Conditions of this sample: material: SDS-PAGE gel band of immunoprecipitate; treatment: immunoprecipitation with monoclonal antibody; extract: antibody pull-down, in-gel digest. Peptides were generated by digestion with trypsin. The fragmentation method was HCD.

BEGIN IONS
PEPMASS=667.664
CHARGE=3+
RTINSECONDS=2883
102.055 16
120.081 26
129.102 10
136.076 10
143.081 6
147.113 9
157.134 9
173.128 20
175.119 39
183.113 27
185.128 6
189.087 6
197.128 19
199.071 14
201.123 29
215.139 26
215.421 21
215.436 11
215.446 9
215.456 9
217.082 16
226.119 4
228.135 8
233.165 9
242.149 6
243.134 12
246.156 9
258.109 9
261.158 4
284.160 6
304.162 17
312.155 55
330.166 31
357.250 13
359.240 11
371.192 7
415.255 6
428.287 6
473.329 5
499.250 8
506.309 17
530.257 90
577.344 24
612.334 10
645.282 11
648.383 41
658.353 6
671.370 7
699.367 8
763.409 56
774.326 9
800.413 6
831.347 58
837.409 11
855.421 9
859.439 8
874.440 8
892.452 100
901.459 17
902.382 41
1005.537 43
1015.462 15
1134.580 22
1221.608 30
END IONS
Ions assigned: 530.257 -> y(4); 831.347 -> y(7); 312.155 -> int ELS-H2O; 902.382 -> y(8); 175.119 -> y(1); 330.166 -> int ELS; 304.162 -> y(2); 102.055 -> imm(E); 1015.462 -> y(9); 645.282 -> y(5); 612.334 -> b(6); 774.326 -> y(6); 855.421 -> b(9)-H2O; 258.109 -> int AGE; 699.367 -> b(7); 499.250 -> b(5); 671.370 -> a(7); 371.192 -> int QEL; 242.149 -> b(3); 143.081 -> b(2)
Match: AAVQELSSSILAGEDPEER (prob. 0.99)
Modifications: none | Molecular formula: C83H137N23O34 | Theoretical neutral mass: 1999.9698 Da | Bonds covered: 13 of 18 | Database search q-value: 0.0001 | Source protein: Presenilin-1 (PSEN1, P49768) | Residues: 359-377 | Order not fixed by the main ion series: Q4-E5, S8-I10, P16-E17